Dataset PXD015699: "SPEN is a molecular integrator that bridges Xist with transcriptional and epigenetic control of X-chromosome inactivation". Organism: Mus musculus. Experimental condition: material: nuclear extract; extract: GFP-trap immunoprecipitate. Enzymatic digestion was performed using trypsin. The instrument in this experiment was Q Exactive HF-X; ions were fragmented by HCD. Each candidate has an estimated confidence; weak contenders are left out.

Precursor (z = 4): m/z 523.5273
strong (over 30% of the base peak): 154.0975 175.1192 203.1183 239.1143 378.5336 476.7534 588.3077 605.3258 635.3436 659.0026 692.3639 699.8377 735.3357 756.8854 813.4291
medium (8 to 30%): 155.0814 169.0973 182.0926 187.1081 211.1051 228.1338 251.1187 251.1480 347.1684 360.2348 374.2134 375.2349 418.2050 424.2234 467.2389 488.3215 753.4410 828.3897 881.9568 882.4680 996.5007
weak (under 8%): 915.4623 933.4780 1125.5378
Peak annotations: 175.1192 [y1], 374.2134 [y3], 635.3436 [y10++], 692.3639 [y11++], 756.8854 [y12++], 813.4291 [y13++], 881.9568 [y14++], 588.3077 [y14+++], 996.5007 [y16++], 228.1338 [b2], 211.1051 [b2-NH3], 239.1143 [int. TH], 251.1480 [int. HL]
Interpretation: VQTHLENPTRYHLQQAR - 0.99
Modified residues: none
Calculated monoisotopic mass: 2090.0770 Da
Share of listed intensity explained: 49%
Bonds covered: 9 of 16
Protein match: Transcription factor E3 (Tfe3, Q64092)
Position in protein: 178-194
Protein's organism: Mus musculus